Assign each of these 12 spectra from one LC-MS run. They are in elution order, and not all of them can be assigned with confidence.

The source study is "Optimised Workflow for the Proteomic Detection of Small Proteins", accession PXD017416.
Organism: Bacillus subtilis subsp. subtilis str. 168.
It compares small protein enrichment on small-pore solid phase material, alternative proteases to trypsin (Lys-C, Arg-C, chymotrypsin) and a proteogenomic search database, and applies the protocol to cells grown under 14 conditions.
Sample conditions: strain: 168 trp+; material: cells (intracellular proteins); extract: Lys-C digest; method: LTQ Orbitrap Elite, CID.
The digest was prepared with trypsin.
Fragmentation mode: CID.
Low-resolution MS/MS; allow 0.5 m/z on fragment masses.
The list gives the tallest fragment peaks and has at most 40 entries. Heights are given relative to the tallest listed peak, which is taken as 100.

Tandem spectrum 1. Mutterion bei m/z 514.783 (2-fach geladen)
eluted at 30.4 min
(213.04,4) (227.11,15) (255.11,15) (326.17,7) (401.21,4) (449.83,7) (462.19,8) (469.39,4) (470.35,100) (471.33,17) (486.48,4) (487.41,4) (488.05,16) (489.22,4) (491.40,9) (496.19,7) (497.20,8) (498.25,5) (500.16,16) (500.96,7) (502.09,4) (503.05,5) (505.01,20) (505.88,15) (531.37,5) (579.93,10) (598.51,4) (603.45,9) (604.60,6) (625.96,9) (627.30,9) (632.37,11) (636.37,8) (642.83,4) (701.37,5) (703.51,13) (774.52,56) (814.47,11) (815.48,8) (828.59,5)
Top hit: (+26)-EVAATAIEAK (prob. 0.35); alternatively other (prob. 0.65)
Peak labels:
a2	227.11
b2	255.11
b3	326.17
b5	498.25
y5	531.37
y6	632.37
y7	703.51
y8	774.52

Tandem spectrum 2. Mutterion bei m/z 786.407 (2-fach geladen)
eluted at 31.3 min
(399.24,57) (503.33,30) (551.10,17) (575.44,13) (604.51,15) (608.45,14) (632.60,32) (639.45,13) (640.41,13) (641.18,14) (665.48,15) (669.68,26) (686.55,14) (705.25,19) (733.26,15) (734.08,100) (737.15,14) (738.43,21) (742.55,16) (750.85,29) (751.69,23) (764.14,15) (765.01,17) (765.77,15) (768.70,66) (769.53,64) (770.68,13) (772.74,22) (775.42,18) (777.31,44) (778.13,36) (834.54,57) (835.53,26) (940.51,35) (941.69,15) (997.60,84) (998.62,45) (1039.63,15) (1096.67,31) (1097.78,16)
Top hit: YALQVYPEE(cam)FKK (prob. 0.40); alternatively YALQVYPE(cam)EFKK (prob. 0.25); alternatively YALQVYPEEFK(cam)K (prob. 0.05); alternatively other (prob. 0.30)
The doubt is over which residue is modified.
Peak labels (top candidate):
b5	575.44
y4	608.45
y10++	669.68
b6	738.43
precursor-H2O++	777.31
y6	834.54
y7	997.60
y7 iso1	998.62
y8	1096.67
y8 iso1	1097.78

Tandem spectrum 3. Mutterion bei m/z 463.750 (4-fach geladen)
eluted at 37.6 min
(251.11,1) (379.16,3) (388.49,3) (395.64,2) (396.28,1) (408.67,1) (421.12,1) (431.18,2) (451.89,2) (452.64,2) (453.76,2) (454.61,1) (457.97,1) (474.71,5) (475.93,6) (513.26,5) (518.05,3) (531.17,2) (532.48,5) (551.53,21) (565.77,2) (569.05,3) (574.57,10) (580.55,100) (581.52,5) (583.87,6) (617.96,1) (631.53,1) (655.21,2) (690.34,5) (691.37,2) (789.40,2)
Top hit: ISDDIIRHIVVKE(cam)EE (prob. 0.25); alternatively ISDDIIRHIVVKEE(cam)E (prob. 0.25); alternatively ISDDIIRHIVVKEEE(cam) (prob. 0.20); alternatively ISDDIIRHIVVK(cam)EEE (prob. 0.05); alternatively other (prob. 0.25)
The doubt is over which residue is modified.
Peak labels (top candidate):
y7++	451.89
y11+++	474.71
b8++	475.93
b9++	532.48
y13+++	551.53
y14-H2O+++	574.57
y14+++	580.55
y5	690.34
y5 iso1	691.37

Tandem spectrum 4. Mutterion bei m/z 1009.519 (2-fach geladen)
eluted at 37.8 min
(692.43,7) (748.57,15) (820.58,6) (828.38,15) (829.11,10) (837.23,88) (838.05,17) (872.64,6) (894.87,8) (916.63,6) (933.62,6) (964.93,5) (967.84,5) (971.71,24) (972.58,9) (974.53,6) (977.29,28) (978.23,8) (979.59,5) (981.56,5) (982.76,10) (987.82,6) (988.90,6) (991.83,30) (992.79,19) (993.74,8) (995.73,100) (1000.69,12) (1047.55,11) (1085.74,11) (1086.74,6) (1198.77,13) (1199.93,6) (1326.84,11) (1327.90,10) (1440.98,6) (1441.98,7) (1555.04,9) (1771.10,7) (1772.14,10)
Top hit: MVDGIRSLVNLQNNSQ(deam)TK (prob. 0.55); alternatively MVDGIRSLVNLQN(deam)NSQTK (prob. 0.25); alternatively MVDGIRSLVNLQNN(deam)SQTK (prob. 0.15)
The doubt is over which residue is modified.
Peak labels (top candidate):
y6	692.43
y7	820.58
y15++	837.23
b8	872.64
y16++	894.87
y8-NH3	916.63
y8	933.62
b9	971.71
b9 iso1	972.58
precursor-H2O++	1000.69
y9	1047.55
b10	1085.74
b10 iso1	1086.74
b11	1198.77
b11 iso1	1199.93
b12	1326.84
b12 iso1	1327.90
b13	1440.98
b13 iso1	1441.98
b14	1555.04

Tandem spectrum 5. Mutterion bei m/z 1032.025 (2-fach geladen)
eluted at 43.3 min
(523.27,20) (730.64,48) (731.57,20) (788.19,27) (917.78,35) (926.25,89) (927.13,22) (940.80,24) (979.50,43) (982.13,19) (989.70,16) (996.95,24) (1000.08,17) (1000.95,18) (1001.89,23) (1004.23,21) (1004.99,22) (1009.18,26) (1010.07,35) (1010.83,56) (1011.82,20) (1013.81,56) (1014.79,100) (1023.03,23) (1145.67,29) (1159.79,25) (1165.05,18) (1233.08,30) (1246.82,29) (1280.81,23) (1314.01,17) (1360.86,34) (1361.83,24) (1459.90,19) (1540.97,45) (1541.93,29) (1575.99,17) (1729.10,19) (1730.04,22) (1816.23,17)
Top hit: VIFQ(deam)DVNSGYRFLSTSTK (prob. 0.80); alternatively VIFQDVN(deam)SGYRFLSTSTK (prob. 0.10)
The doubt is over which residue is modified.
Peak labels (top candidate):
y13++	730.64
y14++	788.19
y16++	926.25
precursor-H2O++	1023.03
y10	1159.79
y11	1246.82
b11	1280.81
y12	1360.86
y12 iso1	1361.83
y13	1459.90
b13	1540.97
b13 iso1	1541.93
b15	1729.10
b15 iso1	1730.04

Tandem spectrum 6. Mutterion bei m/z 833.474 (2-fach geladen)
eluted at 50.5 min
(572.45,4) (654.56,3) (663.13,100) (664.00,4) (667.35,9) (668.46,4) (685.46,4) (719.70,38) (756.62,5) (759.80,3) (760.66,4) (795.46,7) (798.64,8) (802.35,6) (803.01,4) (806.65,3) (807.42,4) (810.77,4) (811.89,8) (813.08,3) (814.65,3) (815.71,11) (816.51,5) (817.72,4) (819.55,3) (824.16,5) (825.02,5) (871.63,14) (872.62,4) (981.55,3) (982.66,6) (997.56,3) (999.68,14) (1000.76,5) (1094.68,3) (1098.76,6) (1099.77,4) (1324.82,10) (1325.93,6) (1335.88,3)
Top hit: VELPEVQN(deam)AIQIALK (prob. 0.98)
Peak labels:
y5	572.45
y12++	663.13
b6	667.35
y6	685.46
y13++	719.70
y7	756.62
b7	795.46
y8	871.63
y8 iso1	872.62
b9	981.55
y9-NH3	982.66
y9	999.68
y9 iso1	1000.76
b10	1094.68
y10	1098.76
y10 iso1	1099.77
y12	1324.82
y12 iso1	1325.93
b12	1335.88

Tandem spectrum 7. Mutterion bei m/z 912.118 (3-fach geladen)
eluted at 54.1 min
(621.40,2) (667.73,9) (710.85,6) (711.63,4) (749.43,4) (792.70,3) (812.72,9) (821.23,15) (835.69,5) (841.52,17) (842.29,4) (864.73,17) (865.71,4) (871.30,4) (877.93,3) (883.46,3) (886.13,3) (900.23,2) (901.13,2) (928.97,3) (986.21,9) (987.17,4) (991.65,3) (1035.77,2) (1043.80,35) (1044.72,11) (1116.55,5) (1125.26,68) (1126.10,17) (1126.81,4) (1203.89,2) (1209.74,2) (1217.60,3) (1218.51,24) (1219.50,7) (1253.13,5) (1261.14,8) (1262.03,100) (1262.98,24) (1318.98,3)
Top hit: VISWYDNESGYSN(deam)RVVDLAAYIAK (prob. 0.65); alternatively other (prob. 0.35)
Peak labels:
y12++	667.73
y13++	710.85
y7	749.43
y14++	792.70
y21+++ or y15-NH3++	812.72
y15++	821.23
y22+++	841.52
y16++	864.73
y17++	928.97
y18++	986.21
y19++	1043.80
y20++	1125.26
y11 or y21++	1218.51
y22++	1262.03

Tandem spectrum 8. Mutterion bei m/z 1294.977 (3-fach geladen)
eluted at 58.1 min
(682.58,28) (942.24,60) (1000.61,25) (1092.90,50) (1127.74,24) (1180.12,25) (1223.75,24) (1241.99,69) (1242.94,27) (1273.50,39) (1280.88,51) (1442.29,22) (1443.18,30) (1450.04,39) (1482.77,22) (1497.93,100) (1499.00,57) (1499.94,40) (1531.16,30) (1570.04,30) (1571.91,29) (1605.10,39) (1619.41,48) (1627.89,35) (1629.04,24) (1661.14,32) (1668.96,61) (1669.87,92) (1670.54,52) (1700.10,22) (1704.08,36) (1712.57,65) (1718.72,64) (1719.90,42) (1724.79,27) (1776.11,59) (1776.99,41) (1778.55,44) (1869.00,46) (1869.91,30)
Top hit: SQLMGIITRLQSLQETAEAANEPMQRYFEVN(deam)GEK (prob. 0.30); alternatively SQLMGIITRLQSLQETAEAANEPMQ(deam)RYFEVNGEK (prob. 0.15); alternatively SQ(deam)LMGIITRLQSLQETAEAANEPMQRYFEVNGEK (prob. 0.15); alternatively SQLMGIITRLQ(deam)SLQETAEAANEPMQRYFEVNGEK (prob. 0.10); alternatively other (prob. 0.30)
The doubt is over which residue is modified.
Peak labels (top candidate):
b9 or b18++	1000.61
y32+++ or b11-H2O	1223.75
b11 or b23++	1241.99
y25++ or b13	1442.29
b27++	1531.16
b14	1570.04
y13	1627.89
y13 iso1	1629.04
b29++	1668.96
y30++	1712.57
b30++	1718.72
y14-NH3	1724.79
b31++	1776.11
b33++	1869.00

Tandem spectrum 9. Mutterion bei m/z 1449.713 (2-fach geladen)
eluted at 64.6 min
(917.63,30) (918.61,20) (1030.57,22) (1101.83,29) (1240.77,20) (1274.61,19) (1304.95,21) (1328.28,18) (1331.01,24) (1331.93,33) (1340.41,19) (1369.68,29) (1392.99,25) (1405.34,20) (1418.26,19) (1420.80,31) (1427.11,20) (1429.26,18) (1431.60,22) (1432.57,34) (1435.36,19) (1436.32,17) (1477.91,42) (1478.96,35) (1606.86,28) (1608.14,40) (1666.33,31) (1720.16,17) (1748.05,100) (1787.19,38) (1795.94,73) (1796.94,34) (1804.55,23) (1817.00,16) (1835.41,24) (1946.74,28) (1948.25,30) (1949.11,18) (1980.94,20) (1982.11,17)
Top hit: GYAVGQFNLNNLEFTQAILQAAEEEK via the M+1 peak (prob. 0.65); alternatively GYAVGQFNLNNLEFTQ(deam)AILQAAEEEK (prob. 0.10); alternatively other (prob. 0.25)
Peak labels (top candidate):
y8	917.63
y8 iso1	918.61
y9	1030.57
y10	1101.83
b12-NH3	1274.61
y12	1331.01
b13	1420.80
y13	1477.91
y13 iso1	1478.96
y14	1606.86
y15	1720.16
y16-NH3	1817.00
y17	1948.25
y17 iso1	1949.11
b18	1980.94
b18 iso1	1982.11

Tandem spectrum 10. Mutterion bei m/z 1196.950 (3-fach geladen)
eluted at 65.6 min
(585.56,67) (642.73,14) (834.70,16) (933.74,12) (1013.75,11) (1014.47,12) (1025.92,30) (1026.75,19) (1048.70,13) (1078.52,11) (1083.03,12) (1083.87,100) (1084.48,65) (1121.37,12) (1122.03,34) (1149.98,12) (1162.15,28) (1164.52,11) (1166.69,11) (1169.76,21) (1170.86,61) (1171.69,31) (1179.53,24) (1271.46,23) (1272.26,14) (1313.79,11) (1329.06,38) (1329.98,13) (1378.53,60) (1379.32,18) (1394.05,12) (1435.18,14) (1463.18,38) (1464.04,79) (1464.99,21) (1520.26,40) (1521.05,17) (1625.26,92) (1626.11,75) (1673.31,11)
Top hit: LNIPIIGIVDTNC(cam)DPDEIDVVIPAN(deam)DDAIRAVK (prob. 0.65); alternatively LNIPIIGIVDTN(deam)C(cam)DPDEIDVVIPANDDAIRAVK (prob. 0.05); alternatively other (prob. 0.30)
The doubt is over which residue is modified.
Peak labels (top candidate):
y12++	642.73
b8	834.70
b9	933.74
y28+++	1013.75
y19++	1025.92
b10	1048.70
y20++ or y30+++	1083.87
y31+++	1121.37
y11	1170.86
y11 iso1	1171.69
y23++	1271.46
y24++	1329.06
y25++	1378.53
y26++	1435.18
y27++	1463.18
y30++	1625.26

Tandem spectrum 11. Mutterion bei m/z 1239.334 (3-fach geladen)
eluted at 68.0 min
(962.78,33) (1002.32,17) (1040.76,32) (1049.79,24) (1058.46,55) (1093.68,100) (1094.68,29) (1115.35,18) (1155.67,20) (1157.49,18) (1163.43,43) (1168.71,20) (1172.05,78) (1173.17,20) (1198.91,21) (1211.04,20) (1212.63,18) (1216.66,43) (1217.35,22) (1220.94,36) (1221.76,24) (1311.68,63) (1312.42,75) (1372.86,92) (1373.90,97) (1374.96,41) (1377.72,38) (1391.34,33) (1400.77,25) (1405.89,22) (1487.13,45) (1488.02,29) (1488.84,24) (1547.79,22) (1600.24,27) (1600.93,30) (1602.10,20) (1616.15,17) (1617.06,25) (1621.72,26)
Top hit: LEELGVHAIMPGASPIGSGQ(deam)GILNPLNLSFIIEQAK via the M+1 peak (prob. 0.50); alternatively LEELGVHAIMPGASPIGSGQGILNPLN(deam)LSFIIEQAK via the M+1 peak (prob. 0.30); alternatively other (prob. 0.20)
Peak labels (top candidate):
b9	962.78
b21++	1002.32
b22-H2O++	1049.79
b10	1093.68
b10 iso1	1094.68
b23++	1115.35
y22++	1155.67
b25++	1220.94
y26++	1311.68
y12	1372.86
y12 iso1	1373.90
y27++	1377.72
b14	1405.89
y13	1487.13
y13 iso1	1488.02
y14	1600.24
b16 or y32++	1616.15

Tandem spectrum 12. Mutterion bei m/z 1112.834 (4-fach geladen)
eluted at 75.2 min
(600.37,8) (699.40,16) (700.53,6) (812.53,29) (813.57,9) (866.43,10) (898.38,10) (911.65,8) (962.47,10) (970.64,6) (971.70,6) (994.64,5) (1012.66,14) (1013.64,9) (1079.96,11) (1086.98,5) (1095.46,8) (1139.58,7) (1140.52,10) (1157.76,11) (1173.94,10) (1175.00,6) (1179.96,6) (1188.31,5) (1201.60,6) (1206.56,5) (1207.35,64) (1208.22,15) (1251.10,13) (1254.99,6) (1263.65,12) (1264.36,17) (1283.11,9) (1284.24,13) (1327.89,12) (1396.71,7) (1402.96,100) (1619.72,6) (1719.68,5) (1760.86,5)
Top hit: PETIDQTNASVSQSQQDLIDQLLKPEVQESLTVLVDQLPK via the M+1 peak (prob. 0.45); alternatively PETIDQTNASVSQSQQDLIDQLLKPEVQ(deam)ESLTVLVDQLPK (prob. 0.15); alternatively PETIDQTNASVSQSQQDLIDQ(deam)LLKPEVQESLTVLVDQLPK (prob. 0.10); alternatively other (prob. 0.30)
Peak labels (top candidate):
y5	600.37
y6	699.40
y6 iso1	700.53
y7	812.53
y7 iso1	813.57
y16++	898.38
y8	911.65
b9	970.64
y9-H2O	994.64
y9	1012.66
y9 iso1	1013.64
b11-NH3	1139.58
b22++	1206.56